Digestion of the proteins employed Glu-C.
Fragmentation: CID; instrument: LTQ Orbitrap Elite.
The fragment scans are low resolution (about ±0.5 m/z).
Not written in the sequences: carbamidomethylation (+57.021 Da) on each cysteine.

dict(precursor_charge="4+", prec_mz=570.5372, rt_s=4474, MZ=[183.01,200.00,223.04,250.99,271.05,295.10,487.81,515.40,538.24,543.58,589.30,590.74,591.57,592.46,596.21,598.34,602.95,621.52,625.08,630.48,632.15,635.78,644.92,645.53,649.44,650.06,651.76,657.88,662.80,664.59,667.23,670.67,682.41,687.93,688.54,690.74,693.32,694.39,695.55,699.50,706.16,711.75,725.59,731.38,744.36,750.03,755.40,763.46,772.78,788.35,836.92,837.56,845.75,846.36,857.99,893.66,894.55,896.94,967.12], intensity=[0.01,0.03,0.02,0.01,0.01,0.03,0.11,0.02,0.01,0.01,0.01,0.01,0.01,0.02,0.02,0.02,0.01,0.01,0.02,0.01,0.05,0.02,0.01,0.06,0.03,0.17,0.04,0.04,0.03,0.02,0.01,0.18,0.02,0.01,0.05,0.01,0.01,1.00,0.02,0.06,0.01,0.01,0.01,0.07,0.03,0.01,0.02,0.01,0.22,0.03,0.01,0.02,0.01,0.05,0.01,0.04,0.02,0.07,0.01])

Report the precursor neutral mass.
A neutral mass of 2278.120 Da follows from (m/z − 1.00728) × 4.

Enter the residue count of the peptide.
Peptide length = 21 residues.

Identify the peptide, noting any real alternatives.
AQAGCTFGYTKGPGKPIHLFE (0.99)

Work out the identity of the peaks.
694.39 = y19^3+ | 772.78 = y14^2+ | 670.67 = b13^2+ or y18^3+ | 487.81 = b5 | 200.00 = b2

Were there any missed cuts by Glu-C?
None present.